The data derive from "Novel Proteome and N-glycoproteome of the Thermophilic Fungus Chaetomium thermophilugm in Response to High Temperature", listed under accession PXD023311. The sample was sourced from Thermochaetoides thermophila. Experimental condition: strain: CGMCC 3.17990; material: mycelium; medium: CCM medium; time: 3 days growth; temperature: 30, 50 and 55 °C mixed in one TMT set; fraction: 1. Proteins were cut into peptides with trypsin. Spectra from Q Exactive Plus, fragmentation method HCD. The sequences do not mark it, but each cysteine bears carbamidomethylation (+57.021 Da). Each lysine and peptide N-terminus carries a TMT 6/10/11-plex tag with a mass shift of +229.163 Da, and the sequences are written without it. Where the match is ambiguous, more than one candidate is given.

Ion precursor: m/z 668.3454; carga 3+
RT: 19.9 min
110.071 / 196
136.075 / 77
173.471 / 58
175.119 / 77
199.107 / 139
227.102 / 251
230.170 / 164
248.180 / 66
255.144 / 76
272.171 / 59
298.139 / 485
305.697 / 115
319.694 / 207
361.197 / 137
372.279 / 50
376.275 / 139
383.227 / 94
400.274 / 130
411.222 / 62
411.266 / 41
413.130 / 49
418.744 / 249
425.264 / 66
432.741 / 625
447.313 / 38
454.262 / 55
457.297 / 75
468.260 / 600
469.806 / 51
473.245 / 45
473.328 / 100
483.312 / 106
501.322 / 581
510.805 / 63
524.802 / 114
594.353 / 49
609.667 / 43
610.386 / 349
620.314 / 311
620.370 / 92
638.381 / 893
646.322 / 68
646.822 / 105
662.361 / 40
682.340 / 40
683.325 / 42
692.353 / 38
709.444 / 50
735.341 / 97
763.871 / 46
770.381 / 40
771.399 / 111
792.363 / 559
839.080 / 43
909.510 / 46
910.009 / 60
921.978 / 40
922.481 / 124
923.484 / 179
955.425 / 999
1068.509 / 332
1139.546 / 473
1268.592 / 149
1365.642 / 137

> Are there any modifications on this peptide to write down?
No, there is none to report.

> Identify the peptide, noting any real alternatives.
* GLTHPEAIYGDFNSPR, very strong, 99%

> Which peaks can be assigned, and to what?
y1 = 175.119; y2 = 272.171; y4 = 473.245; y5 = 620.314; y6 = 735.341; y7 = 792.363; y8 = 955.425; y9 = 1068.509; y10 = 1139.546; y11 = 1268.592; y12 = 1365.642; y12^2 = 683.325; b2 = 400.274; b3 = 501.322; b4 = 638.381; b4^2 = 319.694; b6^2 = 432.741; b7^2 = 468.260; b8^2 = 524.802; b11^2 = 692.353; y2-NH3 = 255.144; b3-H2O = 483.312; b4-H2O = 620.370; a2 = 372.279; a3 = 473.328; a4 = 610.386; internal PE-CO = 199.107; internal PE = 227.102; internal PEA = 298.139; internal PEAI = 411.222; Imm-H = 110.071; Imm-Y = 136.075; cleaved tag = 230.170

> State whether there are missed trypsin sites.
None were missed.

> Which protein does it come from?
ubiquitinyl hydrolase 1 (CTHT_0063590, G0SEF8, Chaetomium thermophilum), residues 785 to 800.